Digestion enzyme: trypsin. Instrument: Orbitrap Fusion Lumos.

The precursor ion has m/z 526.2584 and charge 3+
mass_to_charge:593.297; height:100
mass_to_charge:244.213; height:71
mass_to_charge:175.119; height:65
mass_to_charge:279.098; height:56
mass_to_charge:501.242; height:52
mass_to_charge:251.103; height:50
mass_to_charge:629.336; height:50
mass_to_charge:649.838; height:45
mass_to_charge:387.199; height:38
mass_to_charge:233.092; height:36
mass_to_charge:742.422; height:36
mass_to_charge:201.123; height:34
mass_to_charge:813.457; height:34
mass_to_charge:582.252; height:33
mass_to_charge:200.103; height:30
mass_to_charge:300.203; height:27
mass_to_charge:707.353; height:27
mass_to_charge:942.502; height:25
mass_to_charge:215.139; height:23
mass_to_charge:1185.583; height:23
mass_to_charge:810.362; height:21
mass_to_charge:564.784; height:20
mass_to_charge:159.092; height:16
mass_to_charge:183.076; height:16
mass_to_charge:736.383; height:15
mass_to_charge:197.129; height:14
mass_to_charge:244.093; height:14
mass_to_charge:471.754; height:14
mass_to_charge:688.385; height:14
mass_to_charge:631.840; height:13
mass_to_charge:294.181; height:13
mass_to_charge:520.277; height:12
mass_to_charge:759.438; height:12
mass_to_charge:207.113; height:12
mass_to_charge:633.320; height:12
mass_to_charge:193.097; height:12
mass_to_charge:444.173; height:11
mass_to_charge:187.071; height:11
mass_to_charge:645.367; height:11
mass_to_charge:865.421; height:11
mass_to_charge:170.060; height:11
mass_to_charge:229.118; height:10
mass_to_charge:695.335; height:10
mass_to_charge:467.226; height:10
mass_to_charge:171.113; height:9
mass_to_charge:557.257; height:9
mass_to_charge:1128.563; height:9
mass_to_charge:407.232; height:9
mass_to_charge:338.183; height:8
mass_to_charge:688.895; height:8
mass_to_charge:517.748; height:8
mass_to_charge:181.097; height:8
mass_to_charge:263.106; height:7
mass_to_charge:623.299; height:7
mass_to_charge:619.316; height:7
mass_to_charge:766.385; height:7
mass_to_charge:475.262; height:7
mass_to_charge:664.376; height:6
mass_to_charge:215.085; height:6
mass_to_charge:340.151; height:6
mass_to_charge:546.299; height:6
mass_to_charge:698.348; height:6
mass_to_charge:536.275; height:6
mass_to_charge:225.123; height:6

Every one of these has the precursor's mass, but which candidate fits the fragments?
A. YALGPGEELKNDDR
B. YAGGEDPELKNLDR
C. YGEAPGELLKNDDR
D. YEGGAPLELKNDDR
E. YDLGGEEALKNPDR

E

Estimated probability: 99%
Marked peaks:
- 175.119: y1 +R
- 387.199: y3 +PD
- 501.242: y4 +N
- 629.336: y5 +K
- 742.422: y6 +L
- 813.457: y7 +A
- 407.232: y7²⁺
- 942.502: y8 +E
- 471.754: y8²⁺
- 536.275: y9²⁺ +E
- 1128.563: y10 +G
- 564.784: y10²⁺
- 1185.583: y11 +G
- 593.297: y11²⁺
- 649.838: y12²⁺ +L
- 707.353: y13²⁺ +D
- 279.098: b2 +YD
- 698.348: y13-H2O²⁺
- 251.103: a2
- 171.113: internal LG
- 187.071: internal GE
- 201.123: internal DL-CO
- 229.118: internal DL
- 244.093: internal GGE